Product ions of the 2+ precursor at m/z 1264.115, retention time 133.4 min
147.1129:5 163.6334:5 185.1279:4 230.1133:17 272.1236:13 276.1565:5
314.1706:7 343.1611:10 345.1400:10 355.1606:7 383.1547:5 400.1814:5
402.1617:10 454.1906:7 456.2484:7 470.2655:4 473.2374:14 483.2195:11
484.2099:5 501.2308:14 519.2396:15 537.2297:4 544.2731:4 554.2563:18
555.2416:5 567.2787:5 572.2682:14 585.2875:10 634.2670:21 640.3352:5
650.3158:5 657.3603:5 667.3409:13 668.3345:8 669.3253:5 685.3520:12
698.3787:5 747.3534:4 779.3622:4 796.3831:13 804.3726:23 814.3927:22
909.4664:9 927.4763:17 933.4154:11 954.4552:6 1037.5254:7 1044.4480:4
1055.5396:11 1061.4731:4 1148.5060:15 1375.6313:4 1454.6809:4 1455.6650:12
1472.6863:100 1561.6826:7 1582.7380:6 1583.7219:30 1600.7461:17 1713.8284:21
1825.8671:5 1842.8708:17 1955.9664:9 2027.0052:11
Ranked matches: {"TQDGVALEIQPLNSQEGIDNEEK": "99%"}
Calculated mass: 2526.2086 Da
Matched intensity: 85%
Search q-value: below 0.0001
From protein: Plasma membrane calcium-transporting ATPase 4 (ATP2B4, P23634)
Organism: Homo sapiens
Observed mass: 2526.215 Da
Order not fixed by the main ion series: T1-Q2, L12-N13, N20-E21
Explained peaks: 147.1129 y1; 185.1279 int(AL); 230.1133 b2; 272.1236 int(DGV); 276.1565 y2; 314.1706 int(ALE); 343.1611 int(IDN); 345.1400 b3; 400.1814 int(QDGV); 402.1617 b4; 473.2374 a5; 483.2195 b5-H2O; 501.2308 b5; 519.2396 y4; 544.2731 a6; 554.2563 b6-H2O; 555.2416 b6-NH3; 572.2682 b6; 634.2670 y5; 657.3603 a7; 667.3409 b7-H2O; 685.3520 b7; 747.3534 y6; 796.3831 b8-H2O; 804.3726 y7; 814.3927 b8; 909.4664 b9-H2O; 927.4763 b9; 933.4154 y8; 1037.5254 b10-H2O; 1044.4480 y9-NH3; 1055.5396 b10; 1061.4731 y9; 1148.5060 y10; 1375.6313 y12; 1454.6809 y13-H2O; 1455.6650 y13-NH3; 1472.6863 y13; 1582.7380 y14-H2O; 1583.7219 y14-NH3; 1600.7461 y14; 1713.8284 y15; 1842.8708 y16; 1955.9664 y17; 2027.0052 y18

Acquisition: The biological material was derived from Homo sapiens. The protease here was trypsin. The peptide ions were fragmented by HCD.